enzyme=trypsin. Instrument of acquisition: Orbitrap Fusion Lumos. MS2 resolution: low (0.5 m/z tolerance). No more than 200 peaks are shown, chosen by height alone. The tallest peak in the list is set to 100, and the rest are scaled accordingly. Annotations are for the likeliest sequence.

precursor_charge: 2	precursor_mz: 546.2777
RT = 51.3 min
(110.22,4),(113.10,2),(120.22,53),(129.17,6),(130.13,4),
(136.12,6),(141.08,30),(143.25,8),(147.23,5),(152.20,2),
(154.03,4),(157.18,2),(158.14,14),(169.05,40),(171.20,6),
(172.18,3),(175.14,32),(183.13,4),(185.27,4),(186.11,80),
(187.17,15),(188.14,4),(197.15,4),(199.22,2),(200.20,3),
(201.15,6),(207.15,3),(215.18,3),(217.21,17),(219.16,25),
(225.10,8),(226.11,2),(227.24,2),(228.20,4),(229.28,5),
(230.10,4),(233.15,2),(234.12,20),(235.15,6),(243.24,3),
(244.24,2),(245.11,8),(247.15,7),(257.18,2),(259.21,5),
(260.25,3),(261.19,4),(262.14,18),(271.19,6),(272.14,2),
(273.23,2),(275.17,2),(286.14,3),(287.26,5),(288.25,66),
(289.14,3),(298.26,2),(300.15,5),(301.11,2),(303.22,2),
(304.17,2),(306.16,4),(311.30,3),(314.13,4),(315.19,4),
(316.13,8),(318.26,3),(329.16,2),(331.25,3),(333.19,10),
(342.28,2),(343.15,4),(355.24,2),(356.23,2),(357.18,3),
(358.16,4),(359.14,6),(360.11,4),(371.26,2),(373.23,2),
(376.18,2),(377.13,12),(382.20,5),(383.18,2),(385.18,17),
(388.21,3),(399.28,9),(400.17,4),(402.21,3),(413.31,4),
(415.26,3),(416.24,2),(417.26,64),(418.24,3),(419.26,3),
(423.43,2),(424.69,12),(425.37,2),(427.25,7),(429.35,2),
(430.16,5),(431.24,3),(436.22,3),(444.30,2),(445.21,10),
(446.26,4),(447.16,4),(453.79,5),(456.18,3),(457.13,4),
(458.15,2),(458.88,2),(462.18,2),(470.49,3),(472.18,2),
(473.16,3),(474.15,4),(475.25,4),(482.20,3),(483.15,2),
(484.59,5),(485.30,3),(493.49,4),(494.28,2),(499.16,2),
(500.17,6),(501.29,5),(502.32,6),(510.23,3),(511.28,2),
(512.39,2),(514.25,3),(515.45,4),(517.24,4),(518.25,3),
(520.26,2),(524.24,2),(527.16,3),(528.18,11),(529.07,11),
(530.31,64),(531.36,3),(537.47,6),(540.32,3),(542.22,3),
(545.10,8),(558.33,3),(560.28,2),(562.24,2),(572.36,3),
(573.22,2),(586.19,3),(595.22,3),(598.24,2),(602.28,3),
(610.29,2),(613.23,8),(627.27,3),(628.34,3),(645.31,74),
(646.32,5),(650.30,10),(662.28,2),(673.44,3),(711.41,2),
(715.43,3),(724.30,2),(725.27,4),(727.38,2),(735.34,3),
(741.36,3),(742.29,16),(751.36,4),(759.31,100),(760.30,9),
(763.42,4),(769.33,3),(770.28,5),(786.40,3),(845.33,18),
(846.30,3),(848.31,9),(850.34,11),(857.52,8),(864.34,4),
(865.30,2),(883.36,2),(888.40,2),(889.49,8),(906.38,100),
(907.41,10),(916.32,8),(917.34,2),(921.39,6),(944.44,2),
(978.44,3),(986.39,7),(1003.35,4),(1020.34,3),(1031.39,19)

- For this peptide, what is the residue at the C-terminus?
  Residue: arginine (R).

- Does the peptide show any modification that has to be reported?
  No, none.

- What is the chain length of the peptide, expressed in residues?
  It contains 9 residues.

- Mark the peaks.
  y7 906.38
y6 759.31
b2 186.11
y5 645.31
y2 288.25
y4 530.31
y3 417.26
immonium F 120.22
b2-17 169.05
y1 175.14
y6-17 742.29
a2 or y1-17 158.14
b3 333.19
y7 isotope 907.41
y3-18 399.28
y6 isotope 760.30
y7-17 or a8 889.49
b3-17 316.13
b4-17 430.16
y5 isotope 646.32
y3 isotope 418.24
y4 isotope 531.36
b5 562.24

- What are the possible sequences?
  ANFNDIELR, near certain, 99%